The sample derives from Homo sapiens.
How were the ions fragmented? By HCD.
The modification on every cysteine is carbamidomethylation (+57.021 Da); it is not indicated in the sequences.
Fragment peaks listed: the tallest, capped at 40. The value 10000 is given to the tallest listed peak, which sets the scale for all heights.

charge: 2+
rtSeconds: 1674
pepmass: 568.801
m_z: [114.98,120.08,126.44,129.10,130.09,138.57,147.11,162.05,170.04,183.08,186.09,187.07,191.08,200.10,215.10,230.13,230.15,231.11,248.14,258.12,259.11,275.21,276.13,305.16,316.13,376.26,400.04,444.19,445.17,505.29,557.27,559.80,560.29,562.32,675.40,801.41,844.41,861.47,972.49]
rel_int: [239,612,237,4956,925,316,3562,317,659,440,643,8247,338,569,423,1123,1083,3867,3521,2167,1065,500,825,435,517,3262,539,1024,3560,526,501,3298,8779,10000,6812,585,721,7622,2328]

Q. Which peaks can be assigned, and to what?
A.
* 120.08 = Imm-F
* 129.10 = y1-H2O
* 130.09 = y1-NH3
* 147.11 = y1
* 187.07 = int. GE
* 230.15 = int. TK
* 248.14 = a2
* 258.12 = b2-H2O
* 259.11 = b2-NH3
* 275.21 = y2
* 276.13 = b2
* 305.16 = a3
* 316.13 = b3-NH3
* 376.26 = y3
* 444.19 = b4-H2O
* 445.17 = b4-NH3
* 505.29 = y4
* 557.27 = b5-H2O
* 559.80 = precursor-H2O(2+)
* 560.29 = precursor-NH3(2+)
* 562.32 = y5
* 675.40 = y6
* 861.47 = y8
* 972.49 = b9-H2O

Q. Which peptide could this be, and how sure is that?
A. {"QFGEIGETKK": 0.99}

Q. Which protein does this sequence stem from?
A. Outer dynein arm-docking complex subunit 4 (ODAD4, Q96NG3), residues 653 to 662.

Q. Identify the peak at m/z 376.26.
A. The peak at m/z 376.26 is the ion y3, which here means the last 3 residues (TKK), charge 1+.

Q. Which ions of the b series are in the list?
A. b2.